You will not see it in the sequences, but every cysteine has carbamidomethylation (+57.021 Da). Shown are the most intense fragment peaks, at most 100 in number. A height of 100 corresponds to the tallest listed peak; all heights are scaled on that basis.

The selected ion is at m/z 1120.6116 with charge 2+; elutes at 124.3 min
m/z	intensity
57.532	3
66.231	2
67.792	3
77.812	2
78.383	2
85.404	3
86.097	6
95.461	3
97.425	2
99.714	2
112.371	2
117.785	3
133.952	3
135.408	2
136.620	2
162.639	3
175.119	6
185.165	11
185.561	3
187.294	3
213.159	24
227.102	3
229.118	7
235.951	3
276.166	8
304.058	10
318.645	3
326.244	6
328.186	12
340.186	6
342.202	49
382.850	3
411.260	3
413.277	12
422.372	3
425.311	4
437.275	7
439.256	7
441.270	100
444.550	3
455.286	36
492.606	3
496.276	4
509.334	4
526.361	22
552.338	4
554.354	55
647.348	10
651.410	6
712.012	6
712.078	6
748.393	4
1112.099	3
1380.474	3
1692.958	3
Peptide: LVEVLPELVGGSADLTGSNLTR
Est. probability: 0.90
PTMs: none
Elemental formula: C97H166N26O34
Precursor error: +1.2 ppm
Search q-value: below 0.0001
Species: Cryptococcus neoformans
Order not shown by the fragments: L1-V2, E7-L15, G17-L20
Labelled peaks: 175.119 [y1]; 276.166 [y2]; 647.348 [y6]; 748.393 [y7]; 213.159 [b2]; 342.202 [b3]; 441.270 [b4]; 554.354 [b5]; 651.410 [b6]; 185.165 [a2]; 413.277 [a4]; 526.361 [a5]; 1112.099 [p-NH3^2]; 227.102 [internal PE]; 229.118 [internal VE]; 328.186 [internal VEV]; 340.186 [internal LPE]; 439.256 [internal EVLP]; 496.276 [internal PELVG]; 86.097 [Imm-L/I]

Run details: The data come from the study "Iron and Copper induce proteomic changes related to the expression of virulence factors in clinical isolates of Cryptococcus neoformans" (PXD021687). The sample derives from Cryptococcus neoformans VNI. Experimental condition: strain: clinical isolate 2807 (VNI); material: cytoplasmic protein extract of yeast cells; medium: minimal medium. The protein sample was treated with trypsin for digestion. Tandem mass spectra were obtained on Q Exactive HF.